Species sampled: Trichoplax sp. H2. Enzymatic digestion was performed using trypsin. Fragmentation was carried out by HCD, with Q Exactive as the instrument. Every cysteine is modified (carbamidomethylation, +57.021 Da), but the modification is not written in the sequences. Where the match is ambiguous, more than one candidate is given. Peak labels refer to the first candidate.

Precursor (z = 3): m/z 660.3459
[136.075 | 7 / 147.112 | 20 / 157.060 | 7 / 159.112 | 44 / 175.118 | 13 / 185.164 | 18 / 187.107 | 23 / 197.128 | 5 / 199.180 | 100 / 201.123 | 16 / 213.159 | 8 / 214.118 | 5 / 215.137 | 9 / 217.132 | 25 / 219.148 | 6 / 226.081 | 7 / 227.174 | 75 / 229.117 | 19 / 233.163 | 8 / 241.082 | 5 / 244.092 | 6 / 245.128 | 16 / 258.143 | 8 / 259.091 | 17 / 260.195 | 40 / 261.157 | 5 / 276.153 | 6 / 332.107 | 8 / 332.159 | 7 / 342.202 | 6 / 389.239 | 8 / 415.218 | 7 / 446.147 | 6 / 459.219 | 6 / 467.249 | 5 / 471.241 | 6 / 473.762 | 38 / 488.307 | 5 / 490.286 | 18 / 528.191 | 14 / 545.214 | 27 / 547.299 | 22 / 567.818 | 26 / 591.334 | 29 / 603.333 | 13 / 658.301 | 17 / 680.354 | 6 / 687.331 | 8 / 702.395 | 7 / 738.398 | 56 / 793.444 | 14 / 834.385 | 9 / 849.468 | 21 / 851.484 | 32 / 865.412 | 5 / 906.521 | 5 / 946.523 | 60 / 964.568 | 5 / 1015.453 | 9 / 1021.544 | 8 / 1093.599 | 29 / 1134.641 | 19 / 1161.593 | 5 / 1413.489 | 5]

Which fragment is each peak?
147.11 -> y1 | 258.14 -> y2-H2O | 276.15 -> y2 | 332.11 -> b3 | 342.20 -> internal IVE | 389.24 -> y3 | 446.15 -> b4 | 471.24 -> internal IVEE | 490.29 -> y4 | 528.19 -> b5-NH3 | 545.21 -> b5 | 591.33 -> y5 | 658.30 -> b6 | 738.40 -> y6 | 851.48 -> y7 | 964.57 -> y8 | 1015.45 -> b9 | 1093.60 -> y9

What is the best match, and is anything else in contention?
SDENVIVEEILFTTLEK
Certainty: very high